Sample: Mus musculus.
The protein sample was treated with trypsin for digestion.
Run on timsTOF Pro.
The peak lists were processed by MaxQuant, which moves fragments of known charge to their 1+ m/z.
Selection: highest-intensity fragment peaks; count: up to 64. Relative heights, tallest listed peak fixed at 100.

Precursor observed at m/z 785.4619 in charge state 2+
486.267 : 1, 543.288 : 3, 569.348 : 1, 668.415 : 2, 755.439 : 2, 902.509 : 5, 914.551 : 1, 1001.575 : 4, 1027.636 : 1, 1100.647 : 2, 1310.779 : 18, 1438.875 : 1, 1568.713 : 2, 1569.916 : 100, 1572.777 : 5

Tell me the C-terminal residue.
Residue: lysine (K).

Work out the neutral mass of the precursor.
It is 1568.909 Da, since (m/z − 1.00728) × 2 gives that value.

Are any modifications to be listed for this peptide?
No modification to report.

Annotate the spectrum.
- 486.267: y6+
- 543.288: y7+ +G
- 755.439: y9+ +VL
- 902.509: y10+ +F
- 1001.575: y11+ +V
- 1100.647: y12+ +V
- 1310.779: y14+ +PL
- 1438.875: y15+ +K
- 569.348: b5+
- 668.415: b6+ +V
- 914.551: b8+ +FV
- 1027.636: b9+ +L
- 1569.916: precursor+

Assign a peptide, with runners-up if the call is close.
  MKPLVVFVLGGPGAGK (confidence 99%)

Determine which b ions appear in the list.
b5, b6, b8 and b9.

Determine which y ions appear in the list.
y6, y7, y9, y10, y11, y12, y14 and y15.

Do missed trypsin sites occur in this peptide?
No.